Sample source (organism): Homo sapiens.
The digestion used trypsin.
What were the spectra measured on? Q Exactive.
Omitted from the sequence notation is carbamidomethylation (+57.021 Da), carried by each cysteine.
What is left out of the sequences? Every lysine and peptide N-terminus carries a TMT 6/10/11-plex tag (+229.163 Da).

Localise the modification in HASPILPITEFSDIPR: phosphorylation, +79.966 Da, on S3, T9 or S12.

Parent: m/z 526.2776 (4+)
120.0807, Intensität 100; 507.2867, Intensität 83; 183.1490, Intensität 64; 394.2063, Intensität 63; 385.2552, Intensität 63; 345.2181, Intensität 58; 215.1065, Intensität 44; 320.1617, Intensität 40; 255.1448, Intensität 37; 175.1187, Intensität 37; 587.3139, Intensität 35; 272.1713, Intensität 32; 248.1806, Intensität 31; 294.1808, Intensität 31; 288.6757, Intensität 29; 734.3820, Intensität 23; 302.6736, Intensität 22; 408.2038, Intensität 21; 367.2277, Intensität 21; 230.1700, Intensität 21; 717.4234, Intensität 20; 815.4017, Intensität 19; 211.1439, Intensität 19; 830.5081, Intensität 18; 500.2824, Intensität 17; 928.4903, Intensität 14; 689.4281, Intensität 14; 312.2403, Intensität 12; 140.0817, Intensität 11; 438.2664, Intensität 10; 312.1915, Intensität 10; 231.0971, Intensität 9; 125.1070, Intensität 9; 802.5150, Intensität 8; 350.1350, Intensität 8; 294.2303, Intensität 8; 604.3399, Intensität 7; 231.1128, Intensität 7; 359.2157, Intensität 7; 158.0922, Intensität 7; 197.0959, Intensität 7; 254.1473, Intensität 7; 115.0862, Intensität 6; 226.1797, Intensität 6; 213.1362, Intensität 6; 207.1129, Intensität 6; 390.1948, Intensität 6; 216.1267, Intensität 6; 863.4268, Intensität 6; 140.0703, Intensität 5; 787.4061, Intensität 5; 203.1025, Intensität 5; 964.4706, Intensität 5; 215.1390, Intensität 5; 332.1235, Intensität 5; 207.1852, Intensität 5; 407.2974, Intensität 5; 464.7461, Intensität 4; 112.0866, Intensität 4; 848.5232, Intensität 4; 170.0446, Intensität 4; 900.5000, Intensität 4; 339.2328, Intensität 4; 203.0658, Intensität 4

Take b5(2+) at 408.2038, b5 at 815.4017 and b6 at 928.4903: this evidence fits S3 and not T9. When tested against b5(2+) at 408.2038, y5 at 587.3139 and y6 at 734.3820, the placement at S3 holds and the placement at S12 does not. With the modification at S3, the peptide reads HAS[Phospho]PILPITEFSDIPR.

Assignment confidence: 99%
Interpreted peaks: 112.09: imm. R-17; 120.08: imm. F; 158.09: y1-17; 175.12: y1; 183.15: PI-28 internal; 203.07: SD internal; 203.10: TE-28 internal; 211.14: PI internal; 215.14: IT internal; 230.17: whole tag; 231.10: TE internal; 254.15: b3-98(2+); 255.14: y2-17; 272.17: y2; 294.18: PIT-18 internal; 302.67: b4-98(2+); 312.19: PIT internal; 332.12: FSD-18 internal; 339.23: a1; 350.14: FSD internal; 359.22: b5-98(2+); 367.23: b1; 385.26: y3; 408.20: b5(2+); 438.27: b2; 464.75: b6(2+); 500.28: y4; 507.29: b3-98; 587.31: y5; 604.34: b4-98; 717.42: b5-98; 734.38: y6; 787.41: a5; 815.40: b5; 830.51: b6-98; 863.43: y7; 928.49: b6; 964.47: y8